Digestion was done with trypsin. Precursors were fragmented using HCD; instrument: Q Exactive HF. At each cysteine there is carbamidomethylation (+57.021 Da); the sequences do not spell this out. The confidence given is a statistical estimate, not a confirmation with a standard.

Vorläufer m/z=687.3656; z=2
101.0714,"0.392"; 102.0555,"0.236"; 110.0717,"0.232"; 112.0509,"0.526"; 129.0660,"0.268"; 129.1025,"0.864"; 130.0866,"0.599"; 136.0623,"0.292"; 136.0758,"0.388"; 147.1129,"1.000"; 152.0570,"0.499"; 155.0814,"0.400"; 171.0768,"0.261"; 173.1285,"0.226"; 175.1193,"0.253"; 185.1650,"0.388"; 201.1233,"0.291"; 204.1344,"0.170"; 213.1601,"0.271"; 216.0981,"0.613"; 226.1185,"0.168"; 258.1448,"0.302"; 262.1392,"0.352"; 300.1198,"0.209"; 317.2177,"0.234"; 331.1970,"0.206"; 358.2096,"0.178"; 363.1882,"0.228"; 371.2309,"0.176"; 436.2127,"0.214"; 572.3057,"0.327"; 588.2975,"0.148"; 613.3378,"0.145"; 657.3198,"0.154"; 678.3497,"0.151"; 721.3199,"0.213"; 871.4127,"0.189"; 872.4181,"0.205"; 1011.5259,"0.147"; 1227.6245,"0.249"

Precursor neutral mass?
Evaluating 2 × (m/z − 1.00728) gives 1372.717 Da.

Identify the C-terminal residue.
Lysine (K).

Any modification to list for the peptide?
No, nothing to report.

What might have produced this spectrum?
GASIQRPGMLTDK, 0.99

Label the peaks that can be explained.
147.1129: y1+
262.1392: y2+
363.1882: y3+
129.0660: b2+
216.0981: b3+
613.3378: b6+
1227.6245: b12+
129.1025: y1-H2O+
130.0866: y1-NH3+
101.0714: a2+
678.3497: p-H2O++

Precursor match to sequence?
Error +2.4 ppm vs. calculated m/z 687.3639.

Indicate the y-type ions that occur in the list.
y1, y2 and y3.